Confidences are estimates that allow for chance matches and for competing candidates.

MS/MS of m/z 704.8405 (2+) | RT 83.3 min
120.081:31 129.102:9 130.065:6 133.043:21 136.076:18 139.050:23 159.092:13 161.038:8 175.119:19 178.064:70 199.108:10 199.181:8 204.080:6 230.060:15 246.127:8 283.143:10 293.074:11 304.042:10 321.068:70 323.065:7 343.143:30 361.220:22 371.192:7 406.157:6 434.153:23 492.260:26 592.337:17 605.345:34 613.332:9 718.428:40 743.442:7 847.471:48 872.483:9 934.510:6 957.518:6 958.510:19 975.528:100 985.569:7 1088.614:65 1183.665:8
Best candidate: C[Carbamidomethyl]C[Carbamidomethyl]IQELLMSVR
Confidence: near certain, 99%
Modifications: carbamidomethylation on C1 and carbamidomethylation on C2
Formula: C57H101N17O18S3
Calculated monoisotopic mass: 1407.6673 Da
Share of listed intensity explained: 60%
Bonds covered: 8 of 10
Protein: Dedicator of cytokinesis protein 4 (DOCK4, Q8N1I0)
Protein positions: 733-743
Protein's organism: Homo sapiens
Measured neutral mass: 1407.666 Da
Identified fragments:
y8	975.53
b2	321.07
y9	1088.61
y7	847.47
y6	718.43
y5	605.35
y4	492.26
b3	434.15
y3	361.22
a1	133.04
y1	175.12
y8-NH3	958.51
a2	293.07
IQE internal	371.19
y8-H2O	957.52
a3	406.16

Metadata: Sample organism: Homo sapiens. Proteins were cut into peptides with trypsin. The data were collected using HCD fragmentation.